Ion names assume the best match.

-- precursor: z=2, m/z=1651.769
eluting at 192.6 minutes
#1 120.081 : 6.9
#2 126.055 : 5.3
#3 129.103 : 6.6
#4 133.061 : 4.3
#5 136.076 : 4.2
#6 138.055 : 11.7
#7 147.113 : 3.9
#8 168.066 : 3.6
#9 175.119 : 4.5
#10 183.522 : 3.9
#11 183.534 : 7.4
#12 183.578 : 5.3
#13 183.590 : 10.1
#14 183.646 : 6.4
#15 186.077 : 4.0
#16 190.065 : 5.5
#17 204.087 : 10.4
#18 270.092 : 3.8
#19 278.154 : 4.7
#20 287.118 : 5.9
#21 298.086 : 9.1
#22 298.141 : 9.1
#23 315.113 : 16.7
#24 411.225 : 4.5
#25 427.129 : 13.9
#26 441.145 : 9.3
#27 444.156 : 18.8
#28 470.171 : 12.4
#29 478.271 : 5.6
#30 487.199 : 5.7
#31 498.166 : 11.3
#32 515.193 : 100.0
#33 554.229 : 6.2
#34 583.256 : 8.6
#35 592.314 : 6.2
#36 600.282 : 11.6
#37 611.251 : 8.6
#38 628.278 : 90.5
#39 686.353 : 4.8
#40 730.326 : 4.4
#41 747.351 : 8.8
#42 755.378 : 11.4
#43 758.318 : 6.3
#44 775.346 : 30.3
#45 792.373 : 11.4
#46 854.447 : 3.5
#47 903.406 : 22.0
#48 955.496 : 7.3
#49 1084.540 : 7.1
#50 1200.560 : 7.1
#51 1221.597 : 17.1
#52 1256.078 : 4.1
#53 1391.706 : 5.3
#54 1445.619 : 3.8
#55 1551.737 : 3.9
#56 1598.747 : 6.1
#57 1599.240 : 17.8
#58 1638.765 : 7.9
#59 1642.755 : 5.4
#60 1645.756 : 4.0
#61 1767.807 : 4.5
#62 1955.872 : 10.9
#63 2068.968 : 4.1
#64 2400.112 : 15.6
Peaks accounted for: {"147.113": "y1", "278.154": "y2", "478.271": "y4", "592.314": "y5", "755.378": "y6", "854.447": "y7", "955.496": "y8", "1084.540": "y9", "1221.597": "y10", "1391.706": "y12", "1551.737": "y13", "1638.765": "y14", "1767.807": "y15", "1955.872": "y17", "2068.968": "y18", "2400.112": "y21", "1200.560": "y21 2+", "315.113": "b2", "444.156": "b3", "515.193": "b4", "628.278": "b5", "775.346": "b6", "903.406": "b7", "129.103": "y1-H2O", "1256.078": "y22-NH3 2+", "190.065": "a1", "287.118": "a2", "487.199": "a4", "600.282": "a5", "747.351": "a6", "1642.755": "parent-H2O 2+", "298.141": "internal PEA", "411.225": "internal PEAL", "686.353": "internal PEALFQ", "120.081": "imm F", "136.076": "imm Y"}
Leading candidate: [Carbamidomethyl]-C[Carbamidomethyl]PEALFQPSFLGMESC[Carbamidomethyl]GIHETVYNSIMK, likely, 75%
Measured neutral mass: 3301.523 Da

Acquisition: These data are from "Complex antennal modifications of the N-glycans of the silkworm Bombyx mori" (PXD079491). This one is from Bombyx mori. The proteins underwent trypsin digestion. Spectra were recorded on Q Exactive HF using HCD fragmentation.